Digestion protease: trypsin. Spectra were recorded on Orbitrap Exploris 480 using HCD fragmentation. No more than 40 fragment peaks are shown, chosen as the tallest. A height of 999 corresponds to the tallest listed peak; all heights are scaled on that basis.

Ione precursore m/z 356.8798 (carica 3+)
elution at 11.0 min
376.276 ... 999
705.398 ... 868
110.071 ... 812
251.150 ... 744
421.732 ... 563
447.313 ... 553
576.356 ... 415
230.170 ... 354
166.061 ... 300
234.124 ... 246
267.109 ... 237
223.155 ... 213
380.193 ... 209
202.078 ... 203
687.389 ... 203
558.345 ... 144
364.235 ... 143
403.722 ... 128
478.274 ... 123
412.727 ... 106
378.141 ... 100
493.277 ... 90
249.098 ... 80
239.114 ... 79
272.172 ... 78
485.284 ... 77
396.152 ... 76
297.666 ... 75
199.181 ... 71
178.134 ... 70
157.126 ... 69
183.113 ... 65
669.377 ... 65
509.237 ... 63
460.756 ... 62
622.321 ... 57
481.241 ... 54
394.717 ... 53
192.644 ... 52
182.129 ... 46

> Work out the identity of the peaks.
376.276: y1
705.398: y4
110.071: imm(H)
251.150: LH internal
421.732: y5++
447.313: y2
576.356: y3
230.170: intact tag
267.109: HE internal
223.155: LH-CO internal
380.193: LHE internal
687.389: y4-H2O
558.345: y3-H2O
364.235: b3
478.274: y6++
412.727: y5-H2O++
378.141: HEE-H2O internal
493.277: b4
249.098: HE-H2O internal
239.114: HE-CO internal
396.152: HEE internal
199.181: a2
509.237: LHEE internal
622.321: b5

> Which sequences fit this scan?
LLHEEAK(tmt) (confident, 99%)